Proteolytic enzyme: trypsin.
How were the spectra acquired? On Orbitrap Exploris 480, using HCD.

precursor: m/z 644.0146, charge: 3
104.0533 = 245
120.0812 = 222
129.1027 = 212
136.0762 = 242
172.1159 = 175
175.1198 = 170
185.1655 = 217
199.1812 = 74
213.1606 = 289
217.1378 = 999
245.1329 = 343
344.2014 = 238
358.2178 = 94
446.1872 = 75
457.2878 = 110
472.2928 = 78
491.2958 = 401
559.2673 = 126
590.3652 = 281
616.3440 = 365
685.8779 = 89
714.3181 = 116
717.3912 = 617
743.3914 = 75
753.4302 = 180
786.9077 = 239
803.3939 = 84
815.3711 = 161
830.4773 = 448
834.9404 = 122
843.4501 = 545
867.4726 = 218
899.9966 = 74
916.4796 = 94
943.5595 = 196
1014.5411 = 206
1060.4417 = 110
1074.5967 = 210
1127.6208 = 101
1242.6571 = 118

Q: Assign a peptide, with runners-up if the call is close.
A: MILSDKDIFNYVTSKR (99%)

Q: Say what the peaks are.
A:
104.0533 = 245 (Imm-M)
120.0812 = 222 (Imm-F)
129.1027 = 212 (none)
136.0762 = 242 (Imm-Y)
172.1159 = 175 (none)
175.1198 = 170 (y1)
185.1655 = 217 (none)
199.1812 = 74 (none)
213.1606 = 289 (none)
217.1378 = 999 (a2)
245.1329 = 343 (b2)
344.2014 = 238 (none)
358.2178 = 94 (b3)
446.1872 = 75 (SDKD internal)
457.2878 = 110 (none)
472.2928 = 78 (none)
491.2958 = 401 (y4)
559.2673 = 126 (none)
590.3652 = 281 (y5)
616.3440 = 365 (none)
685.8779 = 89 (y11^2)
714.3181 = 116 (none)
717.3912 = 617 (none)
743.3914 = 75 (y12^2)
753.4302 = 180 (y6)
786.9077 = 239 (y13^2)
803.3939 = 84 (b7)
815.3711 = 161 (none)
830.4773 = 448 (none)
834.9404 = 122 (y14-17^2)
843.4501 = 545 (y14^2)
867.4726 = 218 (y7)
899.9966 = 74 (y15^2)
916.4796 = 94 (b8)
943.5595 = 196 (none)
1014.5411 = 206 (y8)
1060.4417 = 110 (none)
1074.5967 = 210 (none)
1127.6208 = 101 (y9)
1242.6571 = 118 (y10)
Another precursor seems to contribute: LVMLLTGSPSIR, 2+, precursor 643.88. Ions: 213.16 b2, 344.20 b3, 457.29 b4, 472.29 y4, 616.34 y6, 717.39 y7, 830.48 y8, 943.56 y9, 1074.60 y10